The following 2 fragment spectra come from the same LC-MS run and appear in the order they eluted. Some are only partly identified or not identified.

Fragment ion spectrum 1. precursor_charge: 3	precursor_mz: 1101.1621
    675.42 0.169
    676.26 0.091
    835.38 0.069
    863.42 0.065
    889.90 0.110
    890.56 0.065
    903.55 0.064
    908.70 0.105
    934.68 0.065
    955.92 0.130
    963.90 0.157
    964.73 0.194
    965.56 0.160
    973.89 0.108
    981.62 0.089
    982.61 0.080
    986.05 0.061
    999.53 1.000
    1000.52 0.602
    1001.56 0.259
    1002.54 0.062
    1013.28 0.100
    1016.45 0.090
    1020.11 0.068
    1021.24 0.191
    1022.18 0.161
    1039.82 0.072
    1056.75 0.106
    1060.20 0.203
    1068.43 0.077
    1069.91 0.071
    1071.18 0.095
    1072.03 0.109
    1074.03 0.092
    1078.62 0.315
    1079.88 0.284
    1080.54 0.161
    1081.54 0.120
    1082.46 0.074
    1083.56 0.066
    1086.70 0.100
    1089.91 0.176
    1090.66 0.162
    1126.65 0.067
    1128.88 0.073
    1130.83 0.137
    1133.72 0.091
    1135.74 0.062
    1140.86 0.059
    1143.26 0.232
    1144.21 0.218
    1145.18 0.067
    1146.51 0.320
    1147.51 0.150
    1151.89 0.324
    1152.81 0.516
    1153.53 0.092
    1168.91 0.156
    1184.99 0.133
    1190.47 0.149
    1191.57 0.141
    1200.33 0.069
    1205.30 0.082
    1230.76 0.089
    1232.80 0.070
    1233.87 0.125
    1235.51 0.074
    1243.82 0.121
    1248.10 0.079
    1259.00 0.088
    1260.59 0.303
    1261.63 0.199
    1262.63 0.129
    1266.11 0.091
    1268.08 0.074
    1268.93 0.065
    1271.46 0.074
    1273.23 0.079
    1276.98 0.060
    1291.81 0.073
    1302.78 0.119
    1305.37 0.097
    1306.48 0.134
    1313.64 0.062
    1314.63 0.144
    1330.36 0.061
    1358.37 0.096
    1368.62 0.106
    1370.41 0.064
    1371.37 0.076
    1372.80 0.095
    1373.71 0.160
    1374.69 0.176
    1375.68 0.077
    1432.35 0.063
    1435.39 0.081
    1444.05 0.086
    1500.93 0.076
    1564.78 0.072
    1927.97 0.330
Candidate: ADNNFNKEQQ[+0.9840]N[+0.9840]AFYEILNM[+15.9949]PNLNEEQR, very weak / ADNNFNKEQQ[+0.9840]NAFYEILN[+0.9840]M[+15.9949]PNLNEEQR, very weak / ADNNFNKEQ[+0.9840]QN[+0.9840]AFYEILNM[+15.9949]PNLNEEQR, very weak / ADNNFNKEQ[+0.9840]QNAFYEILN[+0.9840]M[+15.9949]PNLNEEQR, very weak
The site of the modification is ambiguous.
Assigned peaks (top candidate): 675.42 y5, 889.90 y14(2+), 908.70 b15(2+), 955.92 b16-H2O(2+), 999.53 y8, 1000.52 y8+i, 1056.75 y17(2+), 1078.62 b18(2+), 1143.26 b19-H2O(2+), 1146.51 y9, 1147.51 y9+i, 1151.89 b19(2+), 1184.99 y19(2+), 1190.47 b10, 1191.57 b10+i, 1260.59 y10, 1261.63 y10+i, 1313.64 y21(2+), 1371.37 b23(2+), 1373.71 y11, 1444.05 y23(2+)

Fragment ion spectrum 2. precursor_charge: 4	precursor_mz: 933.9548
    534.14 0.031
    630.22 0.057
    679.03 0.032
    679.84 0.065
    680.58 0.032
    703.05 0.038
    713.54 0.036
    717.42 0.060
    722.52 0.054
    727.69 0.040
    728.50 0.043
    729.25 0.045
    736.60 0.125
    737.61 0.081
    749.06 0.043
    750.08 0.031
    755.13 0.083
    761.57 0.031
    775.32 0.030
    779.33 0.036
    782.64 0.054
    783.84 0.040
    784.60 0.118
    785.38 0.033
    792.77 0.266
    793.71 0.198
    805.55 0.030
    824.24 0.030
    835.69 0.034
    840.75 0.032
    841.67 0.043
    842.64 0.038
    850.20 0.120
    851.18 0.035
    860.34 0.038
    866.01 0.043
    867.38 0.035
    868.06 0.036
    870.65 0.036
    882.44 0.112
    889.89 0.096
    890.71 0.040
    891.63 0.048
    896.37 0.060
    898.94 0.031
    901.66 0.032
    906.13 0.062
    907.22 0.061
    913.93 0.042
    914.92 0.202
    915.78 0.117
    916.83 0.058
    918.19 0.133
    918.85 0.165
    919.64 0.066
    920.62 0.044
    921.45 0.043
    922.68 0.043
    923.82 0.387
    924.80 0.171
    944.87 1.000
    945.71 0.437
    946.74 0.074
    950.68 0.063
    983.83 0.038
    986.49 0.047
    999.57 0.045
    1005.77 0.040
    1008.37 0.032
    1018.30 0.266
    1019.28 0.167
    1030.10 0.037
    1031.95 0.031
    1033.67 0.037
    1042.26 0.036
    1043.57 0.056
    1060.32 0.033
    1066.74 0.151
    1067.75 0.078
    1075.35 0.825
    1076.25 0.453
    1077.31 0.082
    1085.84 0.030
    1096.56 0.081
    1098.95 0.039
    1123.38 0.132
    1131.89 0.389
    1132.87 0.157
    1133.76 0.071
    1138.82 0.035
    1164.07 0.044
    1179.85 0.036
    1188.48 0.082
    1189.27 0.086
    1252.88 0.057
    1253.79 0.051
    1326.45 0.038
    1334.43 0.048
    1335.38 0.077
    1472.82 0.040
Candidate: FNKDQQSAFYEILNM[+15.9949]PNLNEEQRN[+0.9840]GFIQSLK, weak / FNKDQQSAFYEILNM[+15.9949]PNLNEEQRNGFIQ[+0.9840]SLK, very weak / FNKDQQSAFYEILNM[+15.9949]PNLN[+0.9840]EEQRNGFIQSLK, very weak
The site of the modification is ambiguous.
Protein: Immunoglobulin G-binding protein A (spa, P38507); Location: 100-130
Assigned peaks (top candidate): 736.60 b12(2+), 755.13 y19(3+), 850.20 b14(2+), 889.89 y22(3+), 923.82 b15(2+), 944.87 y16(2+), 1018.30 y17(2+), 1075.35 y18(2+), 1131.89 y19(2+), 1188.48 y20(2+)

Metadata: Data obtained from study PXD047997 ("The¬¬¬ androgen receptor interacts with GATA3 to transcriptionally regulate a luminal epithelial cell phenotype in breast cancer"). Sample: Homo sapiens. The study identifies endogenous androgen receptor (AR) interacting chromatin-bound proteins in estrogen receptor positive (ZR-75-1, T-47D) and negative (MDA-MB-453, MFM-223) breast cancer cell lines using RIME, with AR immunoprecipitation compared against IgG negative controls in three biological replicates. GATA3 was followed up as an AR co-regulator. Conditions of this sample: material: breast cancer cell line chromatin; extract: chromatin immunoprecipitation (RIME). The enzyme used for digestion was trypsin. Fragmentation was carried out by CID, with LTQ Orbitrap Velos as the instrument. MS2 resolution: low (0.5 m/z tolerance).